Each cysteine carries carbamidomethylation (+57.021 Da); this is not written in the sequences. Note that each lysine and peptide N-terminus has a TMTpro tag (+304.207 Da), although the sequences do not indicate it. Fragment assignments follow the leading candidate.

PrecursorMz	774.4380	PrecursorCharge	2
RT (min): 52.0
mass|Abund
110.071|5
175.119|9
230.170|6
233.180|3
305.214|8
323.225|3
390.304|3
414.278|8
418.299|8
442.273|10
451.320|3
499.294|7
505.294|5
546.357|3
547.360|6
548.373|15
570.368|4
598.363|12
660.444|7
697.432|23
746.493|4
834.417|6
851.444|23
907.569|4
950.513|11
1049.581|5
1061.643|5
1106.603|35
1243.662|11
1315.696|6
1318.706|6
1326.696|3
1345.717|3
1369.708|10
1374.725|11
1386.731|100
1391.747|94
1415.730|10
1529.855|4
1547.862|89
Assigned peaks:
175.119	y1 +R
851.444	y7
950.513	y8 +V
1049.581	y9 +V
1106.603	y10 +G
442.273	b1 +H
499.294	b2 +G
598.363	b3 +V
697.432	b4 +V
907.569	b6 +PL
834.417	y7-NH3
1061.643	b8-H2O
414.278	a1
570.368	a3
1547.862	parent
110.071	imm. H
305.214	whole tag
Matches:
* HGVVPLATYMR [confident, 99%]
Formula: C64[13C]7H115N17[15N]2O17S
Backbone bonds with an ion: 6 of 10
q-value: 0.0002
Observed mass: 1546.861 Da

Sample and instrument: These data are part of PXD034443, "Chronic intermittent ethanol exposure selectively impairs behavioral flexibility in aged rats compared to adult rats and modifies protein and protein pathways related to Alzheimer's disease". The sample comes from Rattus norvegicus. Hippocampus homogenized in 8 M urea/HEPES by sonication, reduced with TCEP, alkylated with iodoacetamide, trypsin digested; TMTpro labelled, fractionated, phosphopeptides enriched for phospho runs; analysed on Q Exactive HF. The sample: material: hippocampus; time: young adult (8 weeks old at start); tmt mix: ethanol gavage and water gavage rats; fraction: 13. Proteins were subjected to digestion with trypsin. The mass spectrometer was Q Exactive HF.